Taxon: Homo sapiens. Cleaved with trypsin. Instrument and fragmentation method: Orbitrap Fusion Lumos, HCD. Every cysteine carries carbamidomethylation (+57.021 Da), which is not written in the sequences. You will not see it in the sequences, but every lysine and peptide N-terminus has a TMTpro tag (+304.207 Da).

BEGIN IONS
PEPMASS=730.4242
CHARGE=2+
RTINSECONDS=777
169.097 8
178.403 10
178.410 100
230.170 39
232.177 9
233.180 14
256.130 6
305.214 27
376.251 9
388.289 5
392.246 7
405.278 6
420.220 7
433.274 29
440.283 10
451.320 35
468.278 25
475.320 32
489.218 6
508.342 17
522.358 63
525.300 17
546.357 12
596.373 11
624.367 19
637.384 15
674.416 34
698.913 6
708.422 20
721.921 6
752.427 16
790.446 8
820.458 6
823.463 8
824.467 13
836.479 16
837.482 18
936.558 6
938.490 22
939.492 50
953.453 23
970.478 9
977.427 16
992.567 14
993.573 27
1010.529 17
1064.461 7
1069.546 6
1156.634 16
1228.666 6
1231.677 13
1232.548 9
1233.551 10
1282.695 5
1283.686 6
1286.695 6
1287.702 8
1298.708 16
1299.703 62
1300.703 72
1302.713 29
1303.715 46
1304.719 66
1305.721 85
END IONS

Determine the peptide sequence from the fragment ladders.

Charge 2+ and m/z 730.4242 put the neutral mass of the precursor at 1458.834 Da.

The y ladder begins at 19.018 (water plus a proton) and is read from the C-terminus:
y1 451.320: +432.302 = K(+304.21)
y2 522.358: +71.038 = A
y3 637.384: +115.026 = D
y4 708.422: +71.038 = A
y5 836.479: +128.057 = Q
y? 992.567: +156.088 = a gap (could be R, or G + V, in either order)
Whole peptide (MH+) minus the last y ion: 467.27 = Y with the terminal +304.21

b series from the N-terminal end, starting value H+ (1.007):
b1 468.278: +467.271 = Y with the terminal +304.21
b2 525.300: +57.022 = G
b3 624.367: +99.067 = V
b4 752.427: +128.060 = Q
b5 823.463: +71.036 = A
b6 938.490: +115.027 = D
Remainder from the last b ion to MH+ minus water: 503.34 = a gap (could be A + K(+304.21), in either order)

The spectrum is assigned to YGVQADAK, calculated mass 1458.833 Da.

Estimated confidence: near certain
Annotated peaks: tag ion (305.214); a1 (440.283); y1 (451.320); b1 (468.278); y2 (522.358); b2 (525.300); a3 (596.373); b3 (624.367); y3 (637.384); y4 (708.422); b4 (752.427); b5 (823.463); y5 (836.479); b6 (938.490); y7 (992.567)